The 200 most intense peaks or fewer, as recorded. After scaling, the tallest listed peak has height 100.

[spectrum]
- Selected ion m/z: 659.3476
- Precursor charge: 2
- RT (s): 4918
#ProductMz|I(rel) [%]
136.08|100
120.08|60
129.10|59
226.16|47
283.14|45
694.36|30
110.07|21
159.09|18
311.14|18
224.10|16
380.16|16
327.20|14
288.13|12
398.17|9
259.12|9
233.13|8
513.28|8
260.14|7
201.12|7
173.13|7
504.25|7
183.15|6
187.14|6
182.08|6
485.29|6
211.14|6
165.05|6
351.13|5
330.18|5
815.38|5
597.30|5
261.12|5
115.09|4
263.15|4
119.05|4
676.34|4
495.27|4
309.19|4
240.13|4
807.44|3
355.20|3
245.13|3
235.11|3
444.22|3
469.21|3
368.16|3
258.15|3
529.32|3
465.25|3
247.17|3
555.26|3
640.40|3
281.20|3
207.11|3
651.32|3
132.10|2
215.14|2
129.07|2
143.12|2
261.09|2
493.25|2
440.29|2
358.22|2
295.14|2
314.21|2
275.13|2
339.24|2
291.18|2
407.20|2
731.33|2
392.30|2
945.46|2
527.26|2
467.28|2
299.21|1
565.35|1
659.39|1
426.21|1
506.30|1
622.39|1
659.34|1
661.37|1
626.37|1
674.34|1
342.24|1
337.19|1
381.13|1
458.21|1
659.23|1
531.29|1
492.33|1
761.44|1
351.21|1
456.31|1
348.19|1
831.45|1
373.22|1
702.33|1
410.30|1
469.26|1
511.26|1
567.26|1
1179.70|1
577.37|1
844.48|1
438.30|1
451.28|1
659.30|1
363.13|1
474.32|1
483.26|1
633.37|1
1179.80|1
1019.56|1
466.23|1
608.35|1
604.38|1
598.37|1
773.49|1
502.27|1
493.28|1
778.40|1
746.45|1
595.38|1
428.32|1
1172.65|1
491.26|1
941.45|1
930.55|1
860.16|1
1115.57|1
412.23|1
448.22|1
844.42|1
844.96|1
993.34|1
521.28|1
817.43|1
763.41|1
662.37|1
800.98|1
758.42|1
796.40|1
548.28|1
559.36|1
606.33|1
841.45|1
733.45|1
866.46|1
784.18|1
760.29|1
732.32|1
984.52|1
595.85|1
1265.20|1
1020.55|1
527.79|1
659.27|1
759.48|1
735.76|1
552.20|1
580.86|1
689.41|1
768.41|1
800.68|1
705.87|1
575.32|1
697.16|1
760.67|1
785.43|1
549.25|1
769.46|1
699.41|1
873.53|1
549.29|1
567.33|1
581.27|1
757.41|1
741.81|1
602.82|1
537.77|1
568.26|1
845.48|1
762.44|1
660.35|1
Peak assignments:
* 136.08 = imm(Y)
* 120.08 = imm(F)
* 226.16 = int. PK
* 283.14 = a2
* 694.36 = y5
* 159.09 = imm(W)
* 311.14 = b2
* 380.16 = b3-18
* 327.20 = int. PKT
* 288.13 = int. TW
* 398.17 = b3
* 513.28 = int. PKTW
* 260.14 = int. TW-28
* 201.12 = int. SL
* 173.13 = int. SL-28
* 183.15 = int. IP-28
* 182.08 = y1
* 211.14 = int. IP
* 330.18 = int. FSL-18
* 597.30 = y4
* 676.34 = y5-18
* 495.27 = y8-18^2
* 309.19 = int. PKT-18
* 807.44 = y6
* 235.11 = int. FS
* 469.21 = y3
* 368.16 = y2
* 207.11 = int. FS-28
* 493.25 = b4-18
* 440.29 = int. IPKT
* 314.21 = int. SLI
* 339.24 = int. IPK
* 348.19 = int. FSL
* 511.26 = b4
* 483.26 = a4
* 606.33 = b5-18
Suggested sequence: YFSLIPKTWY
Assignment confidence: near certain
Molecular formula: C68H92N12O15
Theoretical neutral mass: 1316.6805 Da
Mass error: +0.1 ppm
Share of listed intensity explained: 60%
Cleavages seen: 8 of 9
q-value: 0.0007
Protein: C-type lectin domain family 4 member K (CD207, Q9UJ71)
Residues: 208-217
Organism: Homo sapiens
Residues the ladder does not order: Y1-F2

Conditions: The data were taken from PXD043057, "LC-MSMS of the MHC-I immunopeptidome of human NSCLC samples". Sample species: Homo sapiens. The sample: material: lung tumor tissue; clinical group: non-small cell lung carcinoma; extract: MHC class I immunoprecipitation (W6/32), eluted peptides. Measurement was carried out with no protease digestion. The data come from orbitrap.